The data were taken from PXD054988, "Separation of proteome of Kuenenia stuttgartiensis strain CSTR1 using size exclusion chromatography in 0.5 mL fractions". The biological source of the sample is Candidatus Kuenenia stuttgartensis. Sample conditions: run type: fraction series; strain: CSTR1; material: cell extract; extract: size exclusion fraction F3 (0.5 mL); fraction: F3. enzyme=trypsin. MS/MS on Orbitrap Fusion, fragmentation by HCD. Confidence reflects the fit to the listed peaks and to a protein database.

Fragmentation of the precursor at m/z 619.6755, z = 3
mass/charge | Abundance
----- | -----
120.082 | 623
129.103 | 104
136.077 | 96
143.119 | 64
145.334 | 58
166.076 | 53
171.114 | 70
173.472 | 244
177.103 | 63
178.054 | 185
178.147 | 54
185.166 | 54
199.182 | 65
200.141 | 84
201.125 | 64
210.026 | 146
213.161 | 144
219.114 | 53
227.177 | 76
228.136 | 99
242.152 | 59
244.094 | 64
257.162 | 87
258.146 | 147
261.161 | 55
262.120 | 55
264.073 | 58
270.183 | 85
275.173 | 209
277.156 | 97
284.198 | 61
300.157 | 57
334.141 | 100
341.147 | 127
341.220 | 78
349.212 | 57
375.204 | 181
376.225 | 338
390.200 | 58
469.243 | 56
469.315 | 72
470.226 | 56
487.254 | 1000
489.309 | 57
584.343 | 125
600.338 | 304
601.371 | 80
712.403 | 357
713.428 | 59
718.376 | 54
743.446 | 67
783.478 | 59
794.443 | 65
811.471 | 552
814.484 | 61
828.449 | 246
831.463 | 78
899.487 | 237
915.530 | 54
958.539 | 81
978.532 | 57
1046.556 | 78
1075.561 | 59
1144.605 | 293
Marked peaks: F immonium (120.082) | y1-H2O (129.103) | int(IL-CO) (199.182) | int(LN-CO) (200.141) | int(FA) (219.114) | int(IL) (227.177) | int(LN) (228.136) | int(DQ) (244.094) | y2-H2O (257.162) | y2-NH3 (258.146) | y2 (275.173) | int(ADI) (300.157) | int(FAD) (334.141) | int(PDQ) (341.147) | int(LNI) (341.220) | int(QVF) (375.204) | y3 (390.200) | y4-H2O (469.243) | b4 (469.315) | y4-NH3 (470.226) | y4 (487.254) | b5 (584.343) | y5 (600.338) | b6 (712.403) | y6 (713.428) | a7 (783.478) | b7-NH3 (794.443) | b7 (811.471) | y7 (828.449) | y8 (899.487) | b8 (958.539) | y9 (1046.556) | b10 (1144.605)
Plausible peptides:
- KLNIDQVFADILPDQK: 99%
Modified residues: none
Share of listed intensity explained: 68%
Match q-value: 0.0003
Neutral mass: 1856.005 Da